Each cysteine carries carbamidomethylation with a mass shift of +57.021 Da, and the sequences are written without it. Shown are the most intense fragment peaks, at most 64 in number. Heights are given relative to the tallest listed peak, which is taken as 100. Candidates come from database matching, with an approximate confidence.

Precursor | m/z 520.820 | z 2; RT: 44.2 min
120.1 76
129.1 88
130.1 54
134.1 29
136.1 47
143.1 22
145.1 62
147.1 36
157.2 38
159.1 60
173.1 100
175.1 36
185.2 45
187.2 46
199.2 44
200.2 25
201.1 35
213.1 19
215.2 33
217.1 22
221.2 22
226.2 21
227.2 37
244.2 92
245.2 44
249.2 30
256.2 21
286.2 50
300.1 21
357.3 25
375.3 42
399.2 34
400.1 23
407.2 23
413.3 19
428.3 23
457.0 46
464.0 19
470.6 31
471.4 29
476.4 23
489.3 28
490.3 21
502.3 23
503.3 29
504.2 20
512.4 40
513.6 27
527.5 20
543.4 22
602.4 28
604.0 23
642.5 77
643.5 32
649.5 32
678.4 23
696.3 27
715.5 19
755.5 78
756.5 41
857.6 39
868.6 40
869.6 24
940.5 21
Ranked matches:
  TAIIVDALPK (99%)
Modifications: none | Molecular formula: C48H85N11O14 | Calculated mass: 1039.6277 Da | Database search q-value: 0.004 | Species: Exaiptasia diaphana | Stretches of unproven order: none
Fragment matches:
| m/z | ion |
|---|---|
| 147.1 | y1+ |
| 244.2 | y2+ |
| 357.3 | y3+ |
| 428.3 | y4+ |
| 543.4 | y5+ |
| 642.5 | y6+ |
| 755.5 | y7+ |
| 868.6 | y8+ |
| 470.6 | y9++ |
| 173.1 | b2+ |
| 286.2 | b3+ |
| 399.2 | b4+ |
| 129.1 | y1-H2O+ |
| 226.2 | y2-H2O+ |
| 145.1 | a2+ |
| 643.5 | y6+ isotope |
| 756.5 | y7+ isotope |
| 869.6 | y8+ isotope |

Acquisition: Organism(s): Exaiptasia diaphana. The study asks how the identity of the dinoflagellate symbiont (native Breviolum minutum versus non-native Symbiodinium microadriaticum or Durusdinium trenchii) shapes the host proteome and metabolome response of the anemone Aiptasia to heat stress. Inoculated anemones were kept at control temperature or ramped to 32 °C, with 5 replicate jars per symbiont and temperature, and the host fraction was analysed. Sample conditions: material: host tissue fraction (symbionts removed). The peptides result from digestion with trypsin. Acquisition details: instrument Orbitrap Fusion Lumos, fragmentation HCD. Fragment tolerance: 0.5 m/z.